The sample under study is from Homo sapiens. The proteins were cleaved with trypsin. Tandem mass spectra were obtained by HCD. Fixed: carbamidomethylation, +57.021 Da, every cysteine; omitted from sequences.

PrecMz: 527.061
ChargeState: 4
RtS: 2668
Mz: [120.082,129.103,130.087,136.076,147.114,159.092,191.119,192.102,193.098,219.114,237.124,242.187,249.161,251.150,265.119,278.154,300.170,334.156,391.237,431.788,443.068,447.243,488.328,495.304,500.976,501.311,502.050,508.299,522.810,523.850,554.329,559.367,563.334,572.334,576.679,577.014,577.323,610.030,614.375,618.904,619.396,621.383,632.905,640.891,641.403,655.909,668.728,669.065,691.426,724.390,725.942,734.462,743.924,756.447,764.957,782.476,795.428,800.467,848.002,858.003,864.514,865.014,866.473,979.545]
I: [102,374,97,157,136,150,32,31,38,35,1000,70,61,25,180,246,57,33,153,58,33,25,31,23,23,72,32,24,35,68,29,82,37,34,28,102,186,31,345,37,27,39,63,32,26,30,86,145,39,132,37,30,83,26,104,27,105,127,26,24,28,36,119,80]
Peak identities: 237.124 a2, 129.103 y1-H2O, 614.375 y15+++, 278.154 y2, 577.323 y4, 265.119 b2, 136.076 imm(Y), 391.237 y3, 159.092 imm(W), 669.065 y16+++ isotope, 147.114 y1, 724.390 y5, 800.467 y13++, 866.473 y7, 795.428 y6, 764.957 b13++, 120.082 imm(F), 130.087 y1-NH3, 668.728 y16+++, 743.924 y12++, 979.545 y8, 242.187 internal-LK, 300.170 internal-WL, 691.426 b12++, 865.014 y14++ isotope, 522.810 parent-NH3++++, 219.114 internal-AF, 572.334 b14+++, 334.156 internal-FW, 191.119 internal-AF-CO, 610.030 b15+++, 655.909 b11++, 554.329 y9++, 576.679 y14+++, 864.514 y14++, 756.447 b6, 251.150 internal-LH, 447.243 internal-FWL, 508.299 internal-HNKK, 858.003 b14++
Top candidate: TYLKLHNKKLAAFWLMK (confidence 99%)
PTMs: none; Taxon: Homo sapiens; Observed mass: 2104.215 Da; Order taken from the database: N7-K8